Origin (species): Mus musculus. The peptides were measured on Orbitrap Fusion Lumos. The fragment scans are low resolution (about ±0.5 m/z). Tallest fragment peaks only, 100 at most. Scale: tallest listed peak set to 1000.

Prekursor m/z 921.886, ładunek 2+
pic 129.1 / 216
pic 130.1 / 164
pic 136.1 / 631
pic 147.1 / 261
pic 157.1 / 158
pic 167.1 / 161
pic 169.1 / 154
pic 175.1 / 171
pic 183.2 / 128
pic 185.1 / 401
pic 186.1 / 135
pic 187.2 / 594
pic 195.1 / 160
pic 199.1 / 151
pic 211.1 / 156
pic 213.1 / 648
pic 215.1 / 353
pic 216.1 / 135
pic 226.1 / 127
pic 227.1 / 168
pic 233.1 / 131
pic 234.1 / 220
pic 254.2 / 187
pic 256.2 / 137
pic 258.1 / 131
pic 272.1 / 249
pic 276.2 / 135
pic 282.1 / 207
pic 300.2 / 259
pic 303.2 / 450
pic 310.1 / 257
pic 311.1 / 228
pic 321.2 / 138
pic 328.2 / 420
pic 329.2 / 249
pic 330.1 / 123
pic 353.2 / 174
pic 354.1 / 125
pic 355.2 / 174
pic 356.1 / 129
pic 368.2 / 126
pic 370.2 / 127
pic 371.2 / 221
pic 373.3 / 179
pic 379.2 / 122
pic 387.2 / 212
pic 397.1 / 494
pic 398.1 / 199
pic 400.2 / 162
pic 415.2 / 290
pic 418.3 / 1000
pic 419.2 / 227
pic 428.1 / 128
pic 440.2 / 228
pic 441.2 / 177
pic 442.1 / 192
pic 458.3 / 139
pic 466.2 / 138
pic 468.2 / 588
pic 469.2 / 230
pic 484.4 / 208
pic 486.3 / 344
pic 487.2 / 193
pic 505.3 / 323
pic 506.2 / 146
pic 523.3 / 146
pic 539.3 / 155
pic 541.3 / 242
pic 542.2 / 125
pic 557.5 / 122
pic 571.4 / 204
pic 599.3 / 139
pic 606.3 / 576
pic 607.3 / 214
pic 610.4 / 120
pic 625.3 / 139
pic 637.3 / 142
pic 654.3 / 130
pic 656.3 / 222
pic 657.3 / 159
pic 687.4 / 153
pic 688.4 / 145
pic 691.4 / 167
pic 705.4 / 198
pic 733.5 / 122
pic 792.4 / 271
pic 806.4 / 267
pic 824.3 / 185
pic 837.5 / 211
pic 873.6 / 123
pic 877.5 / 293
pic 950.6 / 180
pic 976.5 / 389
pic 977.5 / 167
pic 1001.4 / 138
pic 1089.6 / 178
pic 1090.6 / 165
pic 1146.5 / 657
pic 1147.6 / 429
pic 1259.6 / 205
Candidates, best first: {"DPDSALGISDGETS[Phospho]PSSK": "toss-up", "DPDSALGISDGET[Phospho]SPSSK": "long shot", "DPDSALGIS[Phospho]DGETSPSSK": "long shot"}
The peaks do not settle the modification site.
Measured neutral mass: 1841.757 Da
Fragment annotation for the leading candidate:
  129.1 y1-H2O
  147.1 y1
  185.1 a2
  195.1 b2-H2O
  213.1 b2
  234.1 y2
  300.2 a3
  303.2 y3-H2O
  310.1 b3-H2O
  321.2 y3
  328.2 b3
  387.2 a4
  397.1 b4-H2O
  400.2 y4-H2O
  415.2 b4
  418.3 y4
  419.2 y4 M+1
  458.3 a5
  468.2 b5-H2O
  469.2 b5-H2O M+1
  486.3 b5
  571.4 a6
  599.3 b6
  656.3 b7
  976.5 y10-H3PO4
  977.5 y10-H3PO4 M+1
  1089.6 y11-H3PO4
  1146.5 y12-H3PO4
  1147.6 y12-H3PO4 M+1
  1259.6 y13-H3PO4